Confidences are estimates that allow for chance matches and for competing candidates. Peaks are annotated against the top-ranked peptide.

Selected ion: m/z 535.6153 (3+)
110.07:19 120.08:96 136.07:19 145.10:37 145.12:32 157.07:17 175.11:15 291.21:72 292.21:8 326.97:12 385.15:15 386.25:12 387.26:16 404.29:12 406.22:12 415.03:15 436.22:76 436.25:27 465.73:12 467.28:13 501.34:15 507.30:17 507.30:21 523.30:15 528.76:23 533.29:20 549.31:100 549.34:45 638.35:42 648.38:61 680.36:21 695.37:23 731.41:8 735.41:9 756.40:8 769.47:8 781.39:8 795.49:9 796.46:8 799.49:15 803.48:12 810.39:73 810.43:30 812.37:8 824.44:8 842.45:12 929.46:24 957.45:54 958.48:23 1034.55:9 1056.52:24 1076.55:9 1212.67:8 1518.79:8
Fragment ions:
| m/z | ion |
|---|---|
| 436.22 | y3 +FNR |
| 549.31 | y4 +L |
| 648.38 | y5 +V |
| 523.30 | b3 +(+144.10)-HLQ |
| 638.35 | b4 +D |
| 695.37 | b5 +G |
| 810.39 | b6 +D |
| 957.45 | b7 +F |
| 1056.52 | b8 +V |
| 528.76 | b8++ |
| 929.46 | a7 |
| 110.07 | imm H |
Match: (+144.10)-HLQDGDFVLFNR (prob. 0.99)
Chemical formula: C70[13C]3H109N20[15N]O20 | Matched intensity: 41% | Bonds covered: 7 of 11 | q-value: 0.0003 | Precursor neutral mass: 1603.824 Da

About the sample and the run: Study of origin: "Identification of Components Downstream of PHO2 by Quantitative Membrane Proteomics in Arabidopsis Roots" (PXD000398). This one is from Arabidopsis thaliana. Conditions of this sample: material: root; fraction: SCX fraction 48. Proteins were cut into peptides with trypsin. Note that the instrument was TripleTOF 5600.